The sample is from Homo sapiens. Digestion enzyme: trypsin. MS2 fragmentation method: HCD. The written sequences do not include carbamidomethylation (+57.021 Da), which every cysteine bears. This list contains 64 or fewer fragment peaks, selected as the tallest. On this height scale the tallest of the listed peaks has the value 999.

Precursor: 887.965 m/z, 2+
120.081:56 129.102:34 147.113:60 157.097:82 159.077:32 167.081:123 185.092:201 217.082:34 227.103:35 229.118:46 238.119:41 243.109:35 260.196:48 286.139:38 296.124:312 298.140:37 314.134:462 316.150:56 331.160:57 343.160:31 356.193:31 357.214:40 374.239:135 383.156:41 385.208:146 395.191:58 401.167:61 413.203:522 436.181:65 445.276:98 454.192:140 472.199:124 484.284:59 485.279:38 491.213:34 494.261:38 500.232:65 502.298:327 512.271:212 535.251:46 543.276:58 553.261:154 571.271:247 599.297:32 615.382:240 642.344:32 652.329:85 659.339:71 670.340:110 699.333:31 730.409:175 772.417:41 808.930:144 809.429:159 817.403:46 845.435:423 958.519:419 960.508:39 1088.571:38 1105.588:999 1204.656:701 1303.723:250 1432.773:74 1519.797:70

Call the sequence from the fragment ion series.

The 2+ precursor at m/z 887.965 corresponds to a neutral mass of 1773.915 Da.

y ladder from the C-terminus, baseline water + proton = 19.018:
y1 147.113: +128.095 = K
y2 260.196: +113.083 = L/I
y3 374.239: +114.043 = N
y4 445.276: +71.037 = A
y5 502.298: +57.022 = G
y6 615.382: +113.084 = L/I
y7 730.409: +115.027 = D
y8 845.435: +115.026 = D
y9 958.519: +113.084 = L/I
y10 1105.588: +147.069 = F
y11 1204.656: +99.068 = V
y12 1303.723: +99.067 = V
y13 1432.773: +129.050 = E
y14 1519.797: +87.024 = S
From the last y ion to the intact peptide (MH+): 255.13 = an unresolved gap

From a start of one proton (1.007), the b ions read from the N-terminal end:
b2 159.077: +158.070 = a gap consistent with A + S, or G + T
b4 343.160: +184.083 = a gap consistent with P + S
b5 472.199: +129.039 = E
b6 571.271: +99.072 = V
b7 670.340: +99.069 = V
b8 817.403: +147.063 = F

Across the two ladders, b 159.077 to the complement of y 1519.797: 97.06 = P

Reading, N- to C-terminus: (158.070 Da)PSEVVFLDDLGANLK (unresolved stretches are given as masses). Any L could be I.

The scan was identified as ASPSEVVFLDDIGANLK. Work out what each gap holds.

158.070 Da is AS, whose residues add up to 158.069.
Its calculated mass is 1773.915 Da, and the precursor gives 1773.915.

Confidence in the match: 99%
Marked peaks: imm(F) at 120.081; y1-H2O at 129.102; y1 at 147.113; int. SP-CO at 157.097; b2 at 159.077; int. SP-H2O at 167.081; int. SP at 185.092; int. SE at 217.082; int. EV at 229.118; b3-H2O at 238.119; int. GAN at 243.109; y2 at 260.196; int. DIG at 286.139; int. PSE-H2O at 296.124; int. SEV-H2O at 298.140; int. PSE at 314.134; int. SEV at 316.150; b4 at 343.160; int. IGAN at 356.193; y3-NH3 at 357.214; y3 at 374.239; int. SPSE at 401.167; int. PSEV at 413.203; y4 at 445.276; b5-H2O at 454.192; b5 at 472.199; int. FLDD at 491.213; y5 at 502.298; int. PSEVV at 512.271; a6 at 543.276; b6-H2O at 553.261; b6 at 571.271; y6 at 615.382; a7 at 642.344; b7-H2O at 652.329; int. PSEVVF at 659.339; b7 at 670.340; y7 at 730.409; y15(2+) at 808.930; y15(2+) 13C at 809.429; b8 at 817.403; y8 at 845.435; y9 at 958.519; y10 at 1105.588; y11 at 1204.656; y12 at 1303.723; y13 at 1432.773; y14 at 1519.797